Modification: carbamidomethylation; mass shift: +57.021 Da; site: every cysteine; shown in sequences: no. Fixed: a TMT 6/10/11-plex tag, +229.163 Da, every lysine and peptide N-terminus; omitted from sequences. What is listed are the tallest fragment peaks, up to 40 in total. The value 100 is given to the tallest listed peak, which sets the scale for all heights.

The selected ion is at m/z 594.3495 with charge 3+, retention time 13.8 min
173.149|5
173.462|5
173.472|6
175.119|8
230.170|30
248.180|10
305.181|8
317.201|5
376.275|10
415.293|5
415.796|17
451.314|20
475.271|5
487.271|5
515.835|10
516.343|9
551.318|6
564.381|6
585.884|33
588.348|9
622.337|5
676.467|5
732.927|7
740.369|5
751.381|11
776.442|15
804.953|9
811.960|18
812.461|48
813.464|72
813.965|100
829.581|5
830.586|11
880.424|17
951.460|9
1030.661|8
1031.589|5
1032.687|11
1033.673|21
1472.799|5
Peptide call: SASFEEAPKK - secure
Mods: only the fixed ones | Chemical formula: C72[13C]12H136N15[15N]3O23 | Share of listed intensity explained: 29% | Cleavages seen: 7 of 9 | Protein: Uncharacterized protein (CTHT_0073620, G0SHW6) | Protein's organism: Chaetomium thermophilum | Precursor neutral mass: 1780.027 Da
Peak labels: 376.275 -> y1 +K | 830.586 -> y3 +PK | 415.796 -> y3++ | 451.314 -> y4++ +A | 1030.661 -> y5 +E | 515.835 -> y5++ | 732.927 -> y9++ | 317.201 -> b1 +S | 475.271 -> b3 +AS | 622.337 -> b4 +F | 751.381 -> b5 +E | 880.424 -> b6 +E | 951.460 -> b7 +A | 588.348 -> p-H2O+++ | 230.170 -> intact tag

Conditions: Taxonomy: Thermochaetoides thermophila. Sample conditions: strain: CGMCC 3.17990; material: mycelium; medium: CCM medium; time: 3 days growth; temperature: 30, 50 and 55 °C mixed in one TMT set; fraction: 1. enzyme=trypsin. MS/MS on Q Exactive Plus, fragmentation by HCD.